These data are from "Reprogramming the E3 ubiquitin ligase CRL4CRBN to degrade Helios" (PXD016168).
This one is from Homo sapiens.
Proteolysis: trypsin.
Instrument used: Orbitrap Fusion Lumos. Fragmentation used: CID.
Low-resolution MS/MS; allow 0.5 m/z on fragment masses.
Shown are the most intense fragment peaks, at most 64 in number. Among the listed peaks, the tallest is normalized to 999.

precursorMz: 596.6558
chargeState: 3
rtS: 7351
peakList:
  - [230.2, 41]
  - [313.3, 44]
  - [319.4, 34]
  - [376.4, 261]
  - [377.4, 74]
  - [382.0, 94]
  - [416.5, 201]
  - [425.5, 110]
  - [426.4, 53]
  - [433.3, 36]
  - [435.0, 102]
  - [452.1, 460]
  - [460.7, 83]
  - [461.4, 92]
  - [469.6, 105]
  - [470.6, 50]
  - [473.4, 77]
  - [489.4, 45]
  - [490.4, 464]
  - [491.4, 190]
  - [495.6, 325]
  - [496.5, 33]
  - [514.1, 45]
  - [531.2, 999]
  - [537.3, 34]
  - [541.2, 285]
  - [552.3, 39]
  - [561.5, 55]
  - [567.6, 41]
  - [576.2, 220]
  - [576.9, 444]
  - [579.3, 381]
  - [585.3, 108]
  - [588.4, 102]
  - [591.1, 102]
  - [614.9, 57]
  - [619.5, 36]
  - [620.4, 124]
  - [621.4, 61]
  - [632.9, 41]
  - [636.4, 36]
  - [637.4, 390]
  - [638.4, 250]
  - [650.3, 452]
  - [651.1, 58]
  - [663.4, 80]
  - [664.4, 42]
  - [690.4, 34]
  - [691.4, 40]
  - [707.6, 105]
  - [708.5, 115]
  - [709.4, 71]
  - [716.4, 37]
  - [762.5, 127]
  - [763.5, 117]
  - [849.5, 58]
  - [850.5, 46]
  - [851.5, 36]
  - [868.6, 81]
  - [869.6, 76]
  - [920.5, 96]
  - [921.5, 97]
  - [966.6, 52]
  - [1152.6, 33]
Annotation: 490.4 y2 | 452.1 b7-H2O 2+ | 650.3 b10 2+ | 637.4 y3 | 541.2 b8 2+ | 376.4 y1 | 576.2 b9 2+ | 416.5 b6-H2O 2+ | 491.4 y2 iso1 | 762.5 b5 | 620.4 y3-NH3 | 708.5 y4 | 425.5 b6 2+ | 435.0 y5 2+ | 920.5 b7 | 382.0 b5 2+ | 460.7 b7 2+ | 868.6 y5 | 663.4 b4 | 473.4 y2-NH3 | 377.4 y1 iso1 | 621.4 y3-NH3 iso1 | 849.5 b6 | 664.4 b4 iso1 | 691.4 y4-NH3 | 619.5 y3-H2O | 319.4 y3 2+
Potential peptides:
1. [+229.1629]-SAFQVSAC[+57.0215]AFNK[+229.1629] - 99%
Mods: a TMT 6/10/11-plex tag on the N-terminus, carbamidomethylation on C8 and a TMT 6/10/11-plex tag on K12 | Formula: C74[13C]8H128N18[15N]2O22S | Theoretical neutral mass: 1786.9442 Da | Precursor error: +0.8 ppm | Intensity explained: 50% | Bonds covered: 8 of 11 | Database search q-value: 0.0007 | Organism: Homo sapiens | Measured neutral mass: 1786.946 Da